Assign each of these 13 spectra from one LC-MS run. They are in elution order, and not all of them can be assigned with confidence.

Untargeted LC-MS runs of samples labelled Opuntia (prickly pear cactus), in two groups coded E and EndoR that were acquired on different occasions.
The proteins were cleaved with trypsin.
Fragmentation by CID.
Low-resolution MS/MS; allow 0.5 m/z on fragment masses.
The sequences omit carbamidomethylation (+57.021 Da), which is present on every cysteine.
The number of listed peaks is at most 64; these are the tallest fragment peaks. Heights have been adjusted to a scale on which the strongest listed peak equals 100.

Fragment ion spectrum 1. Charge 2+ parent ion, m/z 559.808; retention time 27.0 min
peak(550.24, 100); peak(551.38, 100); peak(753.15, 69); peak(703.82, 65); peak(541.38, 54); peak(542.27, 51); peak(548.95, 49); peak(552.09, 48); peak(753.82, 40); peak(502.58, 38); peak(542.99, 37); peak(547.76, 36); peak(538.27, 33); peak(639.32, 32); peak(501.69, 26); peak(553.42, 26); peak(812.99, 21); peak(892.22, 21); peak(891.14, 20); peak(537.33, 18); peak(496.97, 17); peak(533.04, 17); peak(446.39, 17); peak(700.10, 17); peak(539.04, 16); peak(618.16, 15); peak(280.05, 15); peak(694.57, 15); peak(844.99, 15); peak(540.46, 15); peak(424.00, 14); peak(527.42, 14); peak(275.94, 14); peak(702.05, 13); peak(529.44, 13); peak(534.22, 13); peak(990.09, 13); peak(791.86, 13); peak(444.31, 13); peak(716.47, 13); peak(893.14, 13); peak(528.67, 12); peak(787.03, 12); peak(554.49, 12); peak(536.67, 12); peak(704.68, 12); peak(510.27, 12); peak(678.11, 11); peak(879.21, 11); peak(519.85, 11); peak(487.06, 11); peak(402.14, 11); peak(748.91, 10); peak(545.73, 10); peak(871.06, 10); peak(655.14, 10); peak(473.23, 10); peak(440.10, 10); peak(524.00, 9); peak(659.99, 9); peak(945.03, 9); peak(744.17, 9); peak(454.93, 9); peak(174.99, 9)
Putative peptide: unidentified
Precursor neutral mass: 1117.601 Da

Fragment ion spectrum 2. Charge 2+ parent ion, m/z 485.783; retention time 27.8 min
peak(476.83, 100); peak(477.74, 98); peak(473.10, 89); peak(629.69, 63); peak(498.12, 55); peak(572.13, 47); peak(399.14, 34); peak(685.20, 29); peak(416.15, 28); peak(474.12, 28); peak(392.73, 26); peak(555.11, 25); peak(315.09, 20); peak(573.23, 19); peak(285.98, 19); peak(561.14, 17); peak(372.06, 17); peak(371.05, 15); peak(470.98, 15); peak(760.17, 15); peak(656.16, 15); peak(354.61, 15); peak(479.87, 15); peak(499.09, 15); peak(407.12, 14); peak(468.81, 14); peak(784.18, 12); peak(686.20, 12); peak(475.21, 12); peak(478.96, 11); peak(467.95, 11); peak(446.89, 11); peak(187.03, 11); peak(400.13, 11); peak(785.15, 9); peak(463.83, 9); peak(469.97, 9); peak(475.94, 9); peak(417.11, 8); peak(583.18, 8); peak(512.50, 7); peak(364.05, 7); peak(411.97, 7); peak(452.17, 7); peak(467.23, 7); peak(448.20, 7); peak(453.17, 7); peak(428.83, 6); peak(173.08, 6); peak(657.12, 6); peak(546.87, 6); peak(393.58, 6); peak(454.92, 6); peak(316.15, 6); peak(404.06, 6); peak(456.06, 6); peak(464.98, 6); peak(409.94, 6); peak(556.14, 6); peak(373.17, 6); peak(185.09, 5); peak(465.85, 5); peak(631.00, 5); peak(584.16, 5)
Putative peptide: GEVLVGTPAK (very likely)
Modifications: none; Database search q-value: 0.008; Precursor neutral mass: 969.551 Da; Order not shown by the fragments: G1-E2, P8-K10
Fragment ions: b2 at 187.03, b3 at 285.98, y3 at 315.09, a4 at 371.05, y8²⁺ at 392.73, b4 at 399.14, b4+i at 400.13, y4 at 416.15, y4+i at 417.11, y5 at 473.10, y5+i at 474.12, parent-H2O²⁺ at 476.83, b5 at 498.12, b5+i at 499.09, b6 at 555.11, b6+i at 556.14, y6 at 572.13, y6+i at 573.23, b7 at 656.16, b7+i at 657.12, y7 at 685.20, y7+i at 686.20

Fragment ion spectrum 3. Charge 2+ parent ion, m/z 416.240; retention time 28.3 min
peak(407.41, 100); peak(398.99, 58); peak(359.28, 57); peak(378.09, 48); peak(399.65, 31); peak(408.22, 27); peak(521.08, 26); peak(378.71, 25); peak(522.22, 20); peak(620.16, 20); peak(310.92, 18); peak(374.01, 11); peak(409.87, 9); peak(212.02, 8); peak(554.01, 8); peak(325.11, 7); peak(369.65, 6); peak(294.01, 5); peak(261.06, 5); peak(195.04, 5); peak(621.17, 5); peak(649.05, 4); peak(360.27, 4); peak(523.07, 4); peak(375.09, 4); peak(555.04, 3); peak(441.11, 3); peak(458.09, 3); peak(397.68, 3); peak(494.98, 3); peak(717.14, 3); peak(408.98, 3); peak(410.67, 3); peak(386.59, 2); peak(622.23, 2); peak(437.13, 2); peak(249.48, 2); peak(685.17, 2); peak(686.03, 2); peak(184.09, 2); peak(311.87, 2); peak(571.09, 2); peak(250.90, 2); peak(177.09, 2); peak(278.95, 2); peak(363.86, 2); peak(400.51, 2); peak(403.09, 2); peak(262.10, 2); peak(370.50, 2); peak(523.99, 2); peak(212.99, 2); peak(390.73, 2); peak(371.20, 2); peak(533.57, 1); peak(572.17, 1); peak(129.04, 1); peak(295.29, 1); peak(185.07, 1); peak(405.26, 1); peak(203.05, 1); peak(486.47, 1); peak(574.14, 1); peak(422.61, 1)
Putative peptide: NPVFINK (very likely)
Modifications: none; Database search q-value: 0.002; Precursor neutral mass: 830.465 Da; Order not shown by the fragments: none
Fragment ions: b2 at 212.02, b3-NH3 at 294.01, b3 at 310.92, y6²⁺ at 359.28, y3 at 374.01, y3+i at 375.09, parent-H2O²⁺ at 407.41, b4-NH3 at 441.11, b4 at 458.09, y4 at 521.08, b5-NH3 at 554.01, b5-NH3+i at 555.04, b5 at 571.09, y5 at 620.16, y5+i at 621.17, b6 at 685.17

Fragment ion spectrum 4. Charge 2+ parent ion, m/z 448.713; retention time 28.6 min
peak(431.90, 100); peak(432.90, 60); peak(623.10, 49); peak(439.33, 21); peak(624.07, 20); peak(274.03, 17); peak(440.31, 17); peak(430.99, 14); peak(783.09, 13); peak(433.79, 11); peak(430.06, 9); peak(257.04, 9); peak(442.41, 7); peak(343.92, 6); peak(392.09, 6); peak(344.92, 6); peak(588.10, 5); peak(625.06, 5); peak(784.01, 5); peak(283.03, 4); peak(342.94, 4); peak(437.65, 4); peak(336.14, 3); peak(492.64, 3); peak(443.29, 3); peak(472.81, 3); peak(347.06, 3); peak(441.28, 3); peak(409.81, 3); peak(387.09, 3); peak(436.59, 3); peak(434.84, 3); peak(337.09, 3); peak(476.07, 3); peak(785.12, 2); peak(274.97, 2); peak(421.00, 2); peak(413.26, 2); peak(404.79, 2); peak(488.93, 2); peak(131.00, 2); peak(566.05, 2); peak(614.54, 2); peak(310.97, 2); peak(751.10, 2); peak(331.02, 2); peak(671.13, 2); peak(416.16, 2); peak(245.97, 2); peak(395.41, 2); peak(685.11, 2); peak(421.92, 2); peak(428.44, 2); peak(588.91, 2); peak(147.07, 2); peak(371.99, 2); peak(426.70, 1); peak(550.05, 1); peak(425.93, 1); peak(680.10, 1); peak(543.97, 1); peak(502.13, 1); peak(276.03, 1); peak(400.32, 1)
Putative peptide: ICFEAEK (very likely)
Modifications: only the fixed ones; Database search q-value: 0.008; Precursor neutral mass: 895.411 Da; Order not shown by the fragments: A5-K7
Fragment ions: b2-NH3 at 257.04, b2 at 274.03, y3 at 347.06, y6²⁺ at 392.09, b3 at 421.00, parent-H2O²⁺ at 439.33, y4 at 476.07, y5 at 623.10, y5+i at 624.07, y6 at 783.09, y6+i at 784.01

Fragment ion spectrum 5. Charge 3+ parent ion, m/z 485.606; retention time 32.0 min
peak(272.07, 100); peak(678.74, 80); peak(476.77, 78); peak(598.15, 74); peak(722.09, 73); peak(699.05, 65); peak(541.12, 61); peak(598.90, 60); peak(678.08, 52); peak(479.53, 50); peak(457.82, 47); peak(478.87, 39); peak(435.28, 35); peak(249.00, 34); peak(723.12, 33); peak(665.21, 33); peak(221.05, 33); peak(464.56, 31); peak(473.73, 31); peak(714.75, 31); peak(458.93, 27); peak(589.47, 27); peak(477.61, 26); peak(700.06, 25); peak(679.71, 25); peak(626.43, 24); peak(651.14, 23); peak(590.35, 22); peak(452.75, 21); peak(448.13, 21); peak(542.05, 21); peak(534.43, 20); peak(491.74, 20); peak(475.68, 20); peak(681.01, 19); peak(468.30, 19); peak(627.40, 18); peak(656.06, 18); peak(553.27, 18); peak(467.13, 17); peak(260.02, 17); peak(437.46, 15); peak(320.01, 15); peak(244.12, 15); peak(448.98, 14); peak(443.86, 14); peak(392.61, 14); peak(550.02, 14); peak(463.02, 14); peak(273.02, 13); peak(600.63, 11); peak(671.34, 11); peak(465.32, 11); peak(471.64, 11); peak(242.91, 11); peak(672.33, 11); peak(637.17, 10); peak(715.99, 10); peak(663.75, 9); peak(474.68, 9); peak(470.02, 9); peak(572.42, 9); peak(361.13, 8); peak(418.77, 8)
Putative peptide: VCQAVLKDPTVPK (very likely)
Modifications: only the fixed ones; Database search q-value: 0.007; Precursor neutral mass: 1453.796 Da; Order not shown by the fragments: A4-L6, K7-D8, P9-V11, P12-K13
Fragment ions: y2 at 244.12, b2 at 260.02, b8²⁺ at 457.82, y10²⁺ at 534.43, b6 at 671.34, y12²⁺ at 678.74

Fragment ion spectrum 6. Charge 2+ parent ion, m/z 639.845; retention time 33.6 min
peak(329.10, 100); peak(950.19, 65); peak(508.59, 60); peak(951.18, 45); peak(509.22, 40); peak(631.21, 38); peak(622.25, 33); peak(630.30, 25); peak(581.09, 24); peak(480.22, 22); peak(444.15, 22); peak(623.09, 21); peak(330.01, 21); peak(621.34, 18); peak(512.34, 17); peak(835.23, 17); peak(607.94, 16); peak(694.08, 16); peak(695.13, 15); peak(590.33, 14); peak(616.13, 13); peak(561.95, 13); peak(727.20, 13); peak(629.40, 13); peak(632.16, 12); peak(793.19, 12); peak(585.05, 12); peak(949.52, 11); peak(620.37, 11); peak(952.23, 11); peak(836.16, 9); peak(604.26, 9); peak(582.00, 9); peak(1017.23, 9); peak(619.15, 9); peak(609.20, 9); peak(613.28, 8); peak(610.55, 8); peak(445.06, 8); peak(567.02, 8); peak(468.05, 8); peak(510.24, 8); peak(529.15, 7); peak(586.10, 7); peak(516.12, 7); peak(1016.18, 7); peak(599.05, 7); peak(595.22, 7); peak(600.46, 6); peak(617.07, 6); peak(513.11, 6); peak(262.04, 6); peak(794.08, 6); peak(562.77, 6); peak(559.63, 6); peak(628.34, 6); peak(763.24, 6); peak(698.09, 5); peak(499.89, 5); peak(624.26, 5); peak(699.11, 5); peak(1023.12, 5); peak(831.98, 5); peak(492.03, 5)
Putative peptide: GVVTEVIHDPGR (likely)
Precursor neutral mass: 1277.675 Da
Fragment ions: y3 at 329.10, y4 at 444.15, y4+i at 445.06, b5-H2O at 468.05, y9²⁺ at 512.34, y10²⁺ at 561.95, b6-H2O at 567.02, y5 at 581.09, y5+i at 582.00, b6 at 585.05, y6 at 694.08, b7 at 698.09, y7 at 793.19, y7+i at 794.08, b8 at 835.23, b8+i at 836.16, b9 at 950.19, b9+i at 951.18

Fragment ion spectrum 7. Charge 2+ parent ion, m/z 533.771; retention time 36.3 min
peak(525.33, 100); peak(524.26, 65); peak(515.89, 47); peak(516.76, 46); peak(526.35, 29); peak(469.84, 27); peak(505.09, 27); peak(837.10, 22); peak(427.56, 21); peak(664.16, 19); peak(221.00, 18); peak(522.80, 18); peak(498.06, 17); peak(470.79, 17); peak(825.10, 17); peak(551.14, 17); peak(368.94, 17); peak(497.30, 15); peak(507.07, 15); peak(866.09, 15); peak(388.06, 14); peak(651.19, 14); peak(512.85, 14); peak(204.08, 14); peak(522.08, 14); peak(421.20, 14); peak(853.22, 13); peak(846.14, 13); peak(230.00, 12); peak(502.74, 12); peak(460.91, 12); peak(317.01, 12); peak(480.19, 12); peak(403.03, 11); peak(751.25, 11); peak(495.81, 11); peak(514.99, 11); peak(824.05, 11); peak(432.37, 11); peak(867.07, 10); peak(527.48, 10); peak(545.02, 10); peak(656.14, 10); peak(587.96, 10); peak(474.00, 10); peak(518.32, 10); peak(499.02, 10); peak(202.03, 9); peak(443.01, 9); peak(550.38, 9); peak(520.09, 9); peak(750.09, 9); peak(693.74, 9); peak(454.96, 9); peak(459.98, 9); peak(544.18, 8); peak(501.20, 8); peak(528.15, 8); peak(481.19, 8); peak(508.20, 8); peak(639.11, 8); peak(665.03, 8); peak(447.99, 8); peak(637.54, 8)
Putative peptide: AGNCLYALGK (very likely)
Modifications: only the fixed ones; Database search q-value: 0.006; Precursor neutral mass: 1065.527 Da; Order not shown by the fragments: A1-C4, G9-K10
Fragment ions: y2 at 204.08, y3 at 317.01, y4 at 388.06, b4 at 403.03, b5-H2O or y9²⁺ at 498.06, b5 at 515.89, y5 at 551.14, y6 at 664.16, y6+i at 665.03, b7 at 750.09, b8-NH3 at 846.14

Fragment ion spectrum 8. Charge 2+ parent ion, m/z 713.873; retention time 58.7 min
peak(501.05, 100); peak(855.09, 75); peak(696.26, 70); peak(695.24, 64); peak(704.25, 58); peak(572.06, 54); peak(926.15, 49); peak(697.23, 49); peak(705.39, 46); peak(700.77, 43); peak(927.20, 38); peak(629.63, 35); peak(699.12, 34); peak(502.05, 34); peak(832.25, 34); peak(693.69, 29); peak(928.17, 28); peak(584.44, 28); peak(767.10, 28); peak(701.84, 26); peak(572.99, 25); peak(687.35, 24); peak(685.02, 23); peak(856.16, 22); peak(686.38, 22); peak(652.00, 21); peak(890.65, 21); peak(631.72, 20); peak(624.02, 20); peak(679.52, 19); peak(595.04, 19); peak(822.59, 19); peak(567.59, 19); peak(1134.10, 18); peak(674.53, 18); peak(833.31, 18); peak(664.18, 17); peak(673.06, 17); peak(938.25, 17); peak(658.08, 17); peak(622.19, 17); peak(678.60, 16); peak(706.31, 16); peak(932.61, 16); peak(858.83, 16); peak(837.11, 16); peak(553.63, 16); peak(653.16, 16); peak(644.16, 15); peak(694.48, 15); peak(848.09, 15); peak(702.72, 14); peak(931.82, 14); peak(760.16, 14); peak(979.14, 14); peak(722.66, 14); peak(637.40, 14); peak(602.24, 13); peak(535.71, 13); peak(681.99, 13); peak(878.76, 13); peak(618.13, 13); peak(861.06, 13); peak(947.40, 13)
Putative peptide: FAQTFFLAPQEK (long shot); alternatively ALCRARDFYVR (long shot)
Precursor neutral mass: 1425.731 Da
Fragment ions (best match): y4 at 501.05, y4+i at 502.05, y5 at 572.06, y5+i at 572.99, b5 at 595.04, y6 at 685.02, y7 at 832.25, y7+i at 833.31, b7-H2O at 837.11, b7 at 855.09, b7+i at 856.16, b8 at 926.15, y8 at 979.14

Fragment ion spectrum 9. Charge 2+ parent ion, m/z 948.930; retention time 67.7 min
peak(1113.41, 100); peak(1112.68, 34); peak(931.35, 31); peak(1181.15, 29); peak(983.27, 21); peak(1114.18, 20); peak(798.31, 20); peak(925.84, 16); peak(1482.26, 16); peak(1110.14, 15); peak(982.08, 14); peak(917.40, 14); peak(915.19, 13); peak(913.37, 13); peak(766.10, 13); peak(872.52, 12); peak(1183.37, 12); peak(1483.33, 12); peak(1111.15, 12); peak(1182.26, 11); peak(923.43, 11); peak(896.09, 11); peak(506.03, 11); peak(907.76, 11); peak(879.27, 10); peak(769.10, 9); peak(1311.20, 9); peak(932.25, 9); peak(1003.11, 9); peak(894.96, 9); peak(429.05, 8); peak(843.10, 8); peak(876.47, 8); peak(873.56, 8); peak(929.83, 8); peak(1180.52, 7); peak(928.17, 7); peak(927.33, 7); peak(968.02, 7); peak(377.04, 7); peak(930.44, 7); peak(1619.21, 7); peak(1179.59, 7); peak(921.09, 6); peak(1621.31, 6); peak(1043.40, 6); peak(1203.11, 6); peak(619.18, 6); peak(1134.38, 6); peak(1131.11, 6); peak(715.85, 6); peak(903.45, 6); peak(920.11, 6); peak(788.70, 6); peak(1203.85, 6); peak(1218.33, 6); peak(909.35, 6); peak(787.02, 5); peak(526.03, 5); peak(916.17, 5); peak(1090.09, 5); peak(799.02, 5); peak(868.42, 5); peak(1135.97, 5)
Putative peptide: unassigned
Precursor neutral mass: 1895.845 Da

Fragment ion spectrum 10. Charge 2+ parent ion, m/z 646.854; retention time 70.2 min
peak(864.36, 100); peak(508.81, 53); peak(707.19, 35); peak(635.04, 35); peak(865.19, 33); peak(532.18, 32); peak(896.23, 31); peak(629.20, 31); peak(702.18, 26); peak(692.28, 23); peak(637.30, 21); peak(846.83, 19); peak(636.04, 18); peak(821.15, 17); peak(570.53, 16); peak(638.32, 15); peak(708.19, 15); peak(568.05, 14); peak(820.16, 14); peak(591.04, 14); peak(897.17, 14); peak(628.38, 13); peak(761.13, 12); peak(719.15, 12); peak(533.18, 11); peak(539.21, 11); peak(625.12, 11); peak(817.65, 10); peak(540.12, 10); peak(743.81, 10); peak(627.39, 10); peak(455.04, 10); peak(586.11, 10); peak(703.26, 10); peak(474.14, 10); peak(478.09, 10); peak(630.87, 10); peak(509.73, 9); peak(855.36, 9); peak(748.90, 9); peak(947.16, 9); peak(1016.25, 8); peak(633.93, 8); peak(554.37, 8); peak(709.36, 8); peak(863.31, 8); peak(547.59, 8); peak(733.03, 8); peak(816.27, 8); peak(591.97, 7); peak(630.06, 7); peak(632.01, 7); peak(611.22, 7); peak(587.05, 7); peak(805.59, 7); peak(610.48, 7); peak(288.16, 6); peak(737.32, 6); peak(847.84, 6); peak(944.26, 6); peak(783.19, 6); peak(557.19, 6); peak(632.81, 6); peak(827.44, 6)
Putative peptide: NAYEIGLPFIR (likely)
Precursor neutral mass: 1291.693 Da
Fragment ions: y2 at 288.16, b4 at 478.09, y4 at 532.18, y4+i at 533.18, y9²⁺ at 554.37, b5 at 591.04, y6 at 702.18, y6+i at 703.26, b7 at 761.13, y8 at 944.26

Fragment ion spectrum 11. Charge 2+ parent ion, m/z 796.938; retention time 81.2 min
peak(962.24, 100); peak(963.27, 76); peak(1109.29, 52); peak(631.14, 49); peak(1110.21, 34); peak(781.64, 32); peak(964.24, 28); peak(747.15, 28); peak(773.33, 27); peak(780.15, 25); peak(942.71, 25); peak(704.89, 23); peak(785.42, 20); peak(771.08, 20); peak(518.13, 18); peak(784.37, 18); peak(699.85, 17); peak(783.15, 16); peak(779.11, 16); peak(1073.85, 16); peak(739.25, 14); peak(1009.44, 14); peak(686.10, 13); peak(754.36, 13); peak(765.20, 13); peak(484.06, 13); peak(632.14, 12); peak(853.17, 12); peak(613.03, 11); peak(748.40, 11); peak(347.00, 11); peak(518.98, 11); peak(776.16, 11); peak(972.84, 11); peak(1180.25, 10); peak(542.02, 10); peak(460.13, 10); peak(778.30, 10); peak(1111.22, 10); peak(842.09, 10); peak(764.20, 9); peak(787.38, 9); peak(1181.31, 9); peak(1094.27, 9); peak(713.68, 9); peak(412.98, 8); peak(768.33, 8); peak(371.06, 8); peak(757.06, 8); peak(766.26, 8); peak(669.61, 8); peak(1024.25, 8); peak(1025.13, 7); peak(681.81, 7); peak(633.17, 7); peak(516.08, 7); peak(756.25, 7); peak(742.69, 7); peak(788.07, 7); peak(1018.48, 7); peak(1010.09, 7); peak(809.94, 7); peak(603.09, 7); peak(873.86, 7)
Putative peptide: no confident match
Precursor neutral mass: 1591.861 Da

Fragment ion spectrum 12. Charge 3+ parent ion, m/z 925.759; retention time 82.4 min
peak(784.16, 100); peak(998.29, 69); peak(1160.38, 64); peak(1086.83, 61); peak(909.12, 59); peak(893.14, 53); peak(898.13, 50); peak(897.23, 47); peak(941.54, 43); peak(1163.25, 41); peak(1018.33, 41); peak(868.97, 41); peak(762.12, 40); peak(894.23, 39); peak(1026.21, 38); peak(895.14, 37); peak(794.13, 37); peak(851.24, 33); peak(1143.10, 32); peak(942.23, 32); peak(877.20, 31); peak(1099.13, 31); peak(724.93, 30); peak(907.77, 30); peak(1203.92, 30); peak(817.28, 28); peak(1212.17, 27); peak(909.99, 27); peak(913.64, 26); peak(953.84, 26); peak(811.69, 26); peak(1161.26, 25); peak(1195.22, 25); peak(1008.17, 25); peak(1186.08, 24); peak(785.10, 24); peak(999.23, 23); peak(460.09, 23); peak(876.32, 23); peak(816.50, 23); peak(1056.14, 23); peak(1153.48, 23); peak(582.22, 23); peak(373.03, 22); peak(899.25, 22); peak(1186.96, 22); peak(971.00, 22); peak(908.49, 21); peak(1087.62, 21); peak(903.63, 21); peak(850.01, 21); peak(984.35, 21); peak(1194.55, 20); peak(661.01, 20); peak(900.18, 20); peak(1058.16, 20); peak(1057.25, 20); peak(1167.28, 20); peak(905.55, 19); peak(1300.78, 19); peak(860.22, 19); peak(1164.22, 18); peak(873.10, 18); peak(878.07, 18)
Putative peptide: no reliable match
Precursor neutral mass: 2774.255 Da

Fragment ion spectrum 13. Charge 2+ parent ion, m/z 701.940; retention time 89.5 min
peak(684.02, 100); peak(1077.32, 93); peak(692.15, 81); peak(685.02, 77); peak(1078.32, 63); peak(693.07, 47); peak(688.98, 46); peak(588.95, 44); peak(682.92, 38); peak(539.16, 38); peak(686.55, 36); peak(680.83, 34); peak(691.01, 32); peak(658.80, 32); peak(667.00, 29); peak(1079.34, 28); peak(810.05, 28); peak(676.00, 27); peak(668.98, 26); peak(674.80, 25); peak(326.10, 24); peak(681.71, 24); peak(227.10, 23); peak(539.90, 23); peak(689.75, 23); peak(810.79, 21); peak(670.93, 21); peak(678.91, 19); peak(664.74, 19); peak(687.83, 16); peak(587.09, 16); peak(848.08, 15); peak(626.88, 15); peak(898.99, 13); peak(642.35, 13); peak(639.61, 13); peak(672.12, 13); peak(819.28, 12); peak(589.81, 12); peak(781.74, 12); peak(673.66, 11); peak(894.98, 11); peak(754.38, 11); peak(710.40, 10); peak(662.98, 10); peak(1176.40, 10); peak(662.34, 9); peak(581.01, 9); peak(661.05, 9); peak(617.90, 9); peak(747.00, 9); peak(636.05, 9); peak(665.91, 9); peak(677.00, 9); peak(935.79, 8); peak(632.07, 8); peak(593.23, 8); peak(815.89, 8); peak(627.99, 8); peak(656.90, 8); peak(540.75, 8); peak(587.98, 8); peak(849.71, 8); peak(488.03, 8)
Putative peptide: unidentified
Precursor neutral mass: 1401.865 Da